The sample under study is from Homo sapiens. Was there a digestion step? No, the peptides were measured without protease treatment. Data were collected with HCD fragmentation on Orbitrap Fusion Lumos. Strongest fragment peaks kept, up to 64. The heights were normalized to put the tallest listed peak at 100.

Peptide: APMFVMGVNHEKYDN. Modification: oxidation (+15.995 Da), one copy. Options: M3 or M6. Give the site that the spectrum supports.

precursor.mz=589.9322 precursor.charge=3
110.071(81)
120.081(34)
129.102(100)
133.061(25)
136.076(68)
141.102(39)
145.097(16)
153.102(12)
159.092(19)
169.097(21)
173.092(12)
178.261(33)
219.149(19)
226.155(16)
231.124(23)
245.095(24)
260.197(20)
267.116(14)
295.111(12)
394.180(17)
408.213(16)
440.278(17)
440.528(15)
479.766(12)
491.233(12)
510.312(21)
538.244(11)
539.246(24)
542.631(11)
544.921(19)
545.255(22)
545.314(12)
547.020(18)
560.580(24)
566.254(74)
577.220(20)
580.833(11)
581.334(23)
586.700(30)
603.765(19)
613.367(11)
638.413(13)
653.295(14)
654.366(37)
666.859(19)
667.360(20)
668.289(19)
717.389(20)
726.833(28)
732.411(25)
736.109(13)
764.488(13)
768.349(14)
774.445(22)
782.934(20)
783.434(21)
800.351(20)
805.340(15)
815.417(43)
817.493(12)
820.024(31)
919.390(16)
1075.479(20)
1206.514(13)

Putting the modification on M3 matches y10²⁺ at 603.765, y11²⁺ at 653.295 and y12²⁺ at 726.833; putting it on M6 does not. It is on M3, making the peptide APM[Oxidation]FVMGVNHEKYDN.

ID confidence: high
Peaks accounted for:
110.071	imm. H
120.081	imm. F
133.061	y1
136.076	imm. Y
141.102	a2
169.097	b2
394.180	int M[Oxidation]FV
491.233	int PM[Oxidation]FV
538.244	y9²⁺
539.246	y4
566.254	y14³⁺
603.765	y10²⁺
653.295	y11²⁺
668.289	y5
726.833	y12²⁺
768.349	y13-CH4SO²⁺
800.351	y13²⁺
805.340	y6
919.390	y7
1075.479	y9
1206.514	y10